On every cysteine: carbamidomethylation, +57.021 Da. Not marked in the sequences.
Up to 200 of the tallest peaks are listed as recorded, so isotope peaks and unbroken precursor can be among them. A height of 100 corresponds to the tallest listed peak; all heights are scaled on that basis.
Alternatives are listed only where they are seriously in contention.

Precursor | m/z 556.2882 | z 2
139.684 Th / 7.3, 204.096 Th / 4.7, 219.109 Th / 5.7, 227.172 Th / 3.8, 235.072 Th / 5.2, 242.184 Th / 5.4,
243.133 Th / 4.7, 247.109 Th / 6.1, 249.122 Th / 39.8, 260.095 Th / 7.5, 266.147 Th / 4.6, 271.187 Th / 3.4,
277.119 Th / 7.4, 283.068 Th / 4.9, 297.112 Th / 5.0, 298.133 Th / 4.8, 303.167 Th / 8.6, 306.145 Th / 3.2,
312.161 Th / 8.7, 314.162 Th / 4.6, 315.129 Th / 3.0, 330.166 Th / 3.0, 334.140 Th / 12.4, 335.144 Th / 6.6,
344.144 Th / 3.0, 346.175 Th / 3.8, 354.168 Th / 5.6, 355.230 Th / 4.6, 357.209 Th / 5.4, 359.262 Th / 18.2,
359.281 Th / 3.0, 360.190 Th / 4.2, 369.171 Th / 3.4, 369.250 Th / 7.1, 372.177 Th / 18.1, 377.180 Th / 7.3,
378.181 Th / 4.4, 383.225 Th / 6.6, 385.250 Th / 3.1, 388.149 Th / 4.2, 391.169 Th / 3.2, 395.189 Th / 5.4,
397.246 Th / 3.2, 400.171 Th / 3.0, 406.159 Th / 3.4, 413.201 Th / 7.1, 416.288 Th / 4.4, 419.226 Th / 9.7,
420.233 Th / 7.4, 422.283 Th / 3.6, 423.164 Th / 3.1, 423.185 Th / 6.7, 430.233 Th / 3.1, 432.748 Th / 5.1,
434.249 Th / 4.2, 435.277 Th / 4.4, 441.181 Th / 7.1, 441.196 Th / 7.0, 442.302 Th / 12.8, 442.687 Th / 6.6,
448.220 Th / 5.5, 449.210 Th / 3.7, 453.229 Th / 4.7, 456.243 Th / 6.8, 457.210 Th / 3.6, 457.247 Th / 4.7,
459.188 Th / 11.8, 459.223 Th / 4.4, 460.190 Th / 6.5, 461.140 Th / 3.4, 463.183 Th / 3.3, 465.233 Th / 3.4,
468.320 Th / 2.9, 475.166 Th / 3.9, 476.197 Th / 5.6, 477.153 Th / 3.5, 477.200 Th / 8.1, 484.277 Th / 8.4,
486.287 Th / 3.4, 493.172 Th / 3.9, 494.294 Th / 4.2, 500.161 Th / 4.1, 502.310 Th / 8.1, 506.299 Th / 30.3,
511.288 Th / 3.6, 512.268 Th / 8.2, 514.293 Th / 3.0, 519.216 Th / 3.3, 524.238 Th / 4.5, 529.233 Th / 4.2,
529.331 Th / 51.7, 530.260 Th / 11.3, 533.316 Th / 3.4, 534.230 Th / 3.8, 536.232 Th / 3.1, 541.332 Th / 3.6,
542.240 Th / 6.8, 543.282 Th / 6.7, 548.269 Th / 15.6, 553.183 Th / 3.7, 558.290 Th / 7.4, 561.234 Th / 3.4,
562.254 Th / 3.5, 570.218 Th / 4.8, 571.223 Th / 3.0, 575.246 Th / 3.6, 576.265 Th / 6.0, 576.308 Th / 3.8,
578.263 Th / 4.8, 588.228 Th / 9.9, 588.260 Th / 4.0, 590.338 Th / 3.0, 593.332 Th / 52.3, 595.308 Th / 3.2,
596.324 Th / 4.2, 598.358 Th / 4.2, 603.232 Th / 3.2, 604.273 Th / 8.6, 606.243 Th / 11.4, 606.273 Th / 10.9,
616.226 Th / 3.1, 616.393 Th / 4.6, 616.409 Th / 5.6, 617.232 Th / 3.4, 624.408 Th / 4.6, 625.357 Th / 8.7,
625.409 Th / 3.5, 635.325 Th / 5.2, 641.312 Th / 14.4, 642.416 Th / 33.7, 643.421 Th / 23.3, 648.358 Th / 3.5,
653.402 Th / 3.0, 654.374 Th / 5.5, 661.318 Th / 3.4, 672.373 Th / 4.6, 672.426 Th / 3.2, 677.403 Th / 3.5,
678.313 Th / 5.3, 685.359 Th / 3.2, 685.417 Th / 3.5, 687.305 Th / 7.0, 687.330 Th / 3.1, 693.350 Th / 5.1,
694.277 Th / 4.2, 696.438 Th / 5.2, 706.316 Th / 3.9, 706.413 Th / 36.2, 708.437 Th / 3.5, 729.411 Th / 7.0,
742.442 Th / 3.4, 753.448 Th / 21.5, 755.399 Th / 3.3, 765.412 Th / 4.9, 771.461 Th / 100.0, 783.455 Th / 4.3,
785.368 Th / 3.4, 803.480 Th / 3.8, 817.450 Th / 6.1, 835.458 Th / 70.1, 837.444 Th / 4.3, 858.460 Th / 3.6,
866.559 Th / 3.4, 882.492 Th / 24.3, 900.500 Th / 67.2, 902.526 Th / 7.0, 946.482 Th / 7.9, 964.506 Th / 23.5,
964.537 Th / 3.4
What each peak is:
mz,ion
359.262,y3
506.299,y4
593.332,y5
706.413,y6
835.458,y7
964.506,y8
277.119,b2
406.159,b3
606.273,b5
242.184,y2-H2O
442.302,y4-CH4SO
529.331,y5-CH4SO
576.308,y5-NH3
642.416,y6-CH4SO
771.461,y7-CH4SO
817.450,y7-H2O
900.500,y8-CH4SO
946.482,y8-H2O
388.149,b3-H2O
588.260,b5-H2O
249.122,a2
330.166,internal ELS
334.140,internal SM[Oxidation]V
354.168,internal EEL-H2O
372.177,internal EEL
477.200,internal ELSM[Oxidation]
643.421,y6-CH4SO M+1
Peptide: FEELSM[Oxidation]VLK, 99%
Mods: oxidation on M6
Molecular formula: C50H82N10O16S
Calculated mass: 1110.5631 Da
Mass error: -1.1 ppm
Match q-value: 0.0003
Neutral mass: 1110.562 Da
Residues whose order the peaks leave open: V7-K9

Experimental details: Protease used: trypsin. The experiment used timsTOF Pro as its mass spectrometer.